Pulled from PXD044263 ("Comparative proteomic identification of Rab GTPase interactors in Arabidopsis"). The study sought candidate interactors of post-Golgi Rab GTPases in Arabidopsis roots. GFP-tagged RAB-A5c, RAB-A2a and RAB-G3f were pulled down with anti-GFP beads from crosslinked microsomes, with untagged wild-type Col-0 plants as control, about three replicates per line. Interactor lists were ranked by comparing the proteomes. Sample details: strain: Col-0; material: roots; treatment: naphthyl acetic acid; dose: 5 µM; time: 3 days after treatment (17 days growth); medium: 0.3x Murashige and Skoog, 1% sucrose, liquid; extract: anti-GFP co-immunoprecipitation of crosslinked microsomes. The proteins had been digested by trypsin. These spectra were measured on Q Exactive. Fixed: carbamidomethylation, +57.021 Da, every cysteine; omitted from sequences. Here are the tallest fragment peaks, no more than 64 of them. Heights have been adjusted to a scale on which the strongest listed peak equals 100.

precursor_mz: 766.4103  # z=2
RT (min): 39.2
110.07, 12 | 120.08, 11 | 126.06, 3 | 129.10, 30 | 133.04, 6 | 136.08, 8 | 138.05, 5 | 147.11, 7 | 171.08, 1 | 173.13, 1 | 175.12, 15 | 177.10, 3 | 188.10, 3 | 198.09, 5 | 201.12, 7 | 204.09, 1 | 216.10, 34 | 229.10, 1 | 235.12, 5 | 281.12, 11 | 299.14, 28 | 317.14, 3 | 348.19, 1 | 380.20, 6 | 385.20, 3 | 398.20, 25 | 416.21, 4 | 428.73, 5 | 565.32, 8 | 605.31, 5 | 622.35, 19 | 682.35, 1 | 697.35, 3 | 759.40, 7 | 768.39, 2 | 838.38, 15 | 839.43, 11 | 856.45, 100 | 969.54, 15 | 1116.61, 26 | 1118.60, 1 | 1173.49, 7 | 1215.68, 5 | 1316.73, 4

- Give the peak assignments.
  175.12 → y1
565.32 → y5
622.35 → y6
759.40 → y7
380.20 → y7 2+
856.45 → y8
428.73 → y8 2+
969.54 → y9
1116.61 → y10
1215.68 → y11
1316.73 → y12
216.10 → b2
317.14 → b3
416.21 → b4
605.31 → y6-NH3
839.43 → y8-NH3
198.09 → b2-H2O
299.14 → b3-H2O
398.20 → b4-H2O
188.10 → a2
173.13 → internal TV-CO
201.12 → internal TV
235.12 → internal PH
348.19 → internal TVF
110.07 → immonium H
120.08 → immonium F

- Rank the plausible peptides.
  NTTVFLPHGPGHVR
Confidence: very strong

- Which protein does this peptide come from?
  Hypersensitive-induced response protein 4 (HIR4, Q9FHM7), residues 257 to 270.

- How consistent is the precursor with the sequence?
  The theoretical m/z is 766.4100, which gives an error of +0.3 ppm.